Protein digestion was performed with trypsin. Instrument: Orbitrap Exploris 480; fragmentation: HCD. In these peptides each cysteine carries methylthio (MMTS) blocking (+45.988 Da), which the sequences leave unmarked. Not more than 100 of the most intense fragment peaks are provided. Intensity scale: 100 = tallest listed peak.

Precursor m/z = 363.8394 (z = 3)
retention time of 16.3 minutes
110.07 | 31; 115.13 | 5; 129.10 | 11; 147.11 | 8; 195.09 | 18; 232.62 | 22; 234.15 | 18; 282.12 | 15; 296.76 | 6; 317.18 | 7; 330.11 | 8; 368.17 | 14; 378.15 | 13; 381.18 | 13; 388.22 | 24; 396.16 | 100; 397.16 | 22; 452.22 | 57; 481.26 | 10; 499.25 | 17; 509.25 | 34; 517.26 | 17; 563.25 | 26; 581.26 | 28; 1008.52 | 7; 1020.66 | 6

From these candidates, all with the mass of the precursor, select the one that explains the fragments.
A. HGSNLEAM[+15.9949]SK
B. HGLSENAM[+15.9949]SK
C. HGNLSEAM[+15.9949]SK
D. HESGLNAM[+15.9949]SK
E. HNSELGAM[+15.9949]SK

Pick A, HGSNLEAM[+15.9949]SK. Totals of matched b and y ions: 9 for A, 5 for B, 7 for C, 4 for D and 6 for E.

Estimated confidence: confident
Fragment matches:
- 396.16: b4+
- 452.22: y4+
- 509.25: b5+
- 110.07: imm(H)
- 581.26: y5+
- 563.25: y5-H2O+
- 388.22: y4-CH4SO+
- 195.09: b2+
- 234.15: y2+
- 517.26: y5-CH4SO+
- 282.12: b3+
- 368.17: a4+
- 378.15: b4-H2O+
- 381.18: y3+
- 129.10: y1-H2O+
- 147.11: y1+
- 317.18: y3-CH4SO+